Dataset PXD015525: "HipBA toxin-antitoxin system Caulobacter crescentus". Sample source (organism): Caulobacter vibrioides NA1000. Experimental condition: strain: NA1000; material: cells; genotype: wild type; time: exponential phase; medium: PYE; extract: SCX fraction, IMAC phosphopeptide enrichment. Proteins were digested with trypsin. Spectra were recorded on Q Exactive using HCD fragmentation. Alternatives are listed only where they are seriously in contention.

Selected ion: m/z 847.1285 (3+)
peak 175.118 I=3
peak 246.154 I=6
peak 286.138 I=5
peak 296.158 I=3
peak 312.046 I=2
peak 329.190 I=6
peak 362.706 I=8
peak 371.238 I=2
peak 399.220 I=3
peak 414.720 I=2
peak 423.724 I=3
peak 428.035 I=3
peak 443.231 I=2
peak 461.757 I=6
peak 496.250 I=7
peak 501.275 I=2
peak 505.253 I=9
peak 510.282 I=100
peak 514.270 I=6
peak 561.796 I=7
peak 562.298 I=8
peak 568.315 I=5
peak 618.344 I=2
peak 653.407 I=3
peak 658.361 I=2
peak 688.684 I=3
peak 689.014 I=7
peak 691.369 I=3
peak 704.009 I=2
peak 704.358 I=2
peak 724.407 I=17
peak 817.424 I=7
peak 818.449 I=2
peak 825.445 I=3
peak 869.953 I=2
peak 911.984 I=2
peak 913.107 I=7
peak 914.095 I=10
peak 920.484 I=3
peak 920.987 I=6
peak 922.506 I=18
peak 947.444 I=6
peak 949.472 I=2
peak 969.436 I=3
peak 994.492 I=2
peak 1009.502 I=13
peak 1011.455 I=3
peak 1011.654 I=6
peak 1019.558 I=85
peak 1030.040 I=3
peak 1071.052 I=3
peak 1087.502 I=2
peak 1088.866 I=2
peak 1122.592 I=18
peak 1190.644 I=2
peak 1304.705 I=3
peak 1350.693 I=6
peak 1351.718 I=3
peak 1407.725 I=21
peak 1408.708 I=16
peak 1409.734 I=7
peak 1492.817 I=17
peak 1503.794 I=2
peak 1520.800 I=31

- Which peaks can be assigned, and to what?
  m/z 175.118: y1
m/z 286.138: int IDG
m/z 296.158: int PPT
m/z 329.190: y3
m/z 362.706: y7 2+
m/z 371.238: b3
m/z 399.220: int LIDG
m/z 414.720: b7-H2O 2+
m/z 423.724: b7 2+
m/z 443.231: y4
m/z 461.757: y9 2+
m/z 496.250: b8-H2O 2+
m/z 501.275: y10-H2O 2+
m/z 505.253: b8 2+
m/z 510.282: y10 2+
m/z 514.270: y5
m/z 561.796: b9 2+
m/z 562.298: b9 2+ M+1
m/z 618.344: b10 2+
m/z 704.358: b12 2+
m/z 724.407: y7
m/z 825.445: y8
m/z 922.506: y9
m/z 1009.502: b8
m/z 1019.558: y10
m/z 1122.592: b9
m/z 1304.705: y13
m/z 1350.693: b11
m/z 1407.725: b12
m/z 1503.794: b13-NH3
m/z 1520.800: b13

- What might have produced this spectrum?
  RLTPYNTYLIDGLPPTPIANPGR
Certainty: secure, 99%

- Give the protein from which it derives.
  Endolytic murein transglycosylase (mltG, A0A0H3C7B6), residues 280 to 302.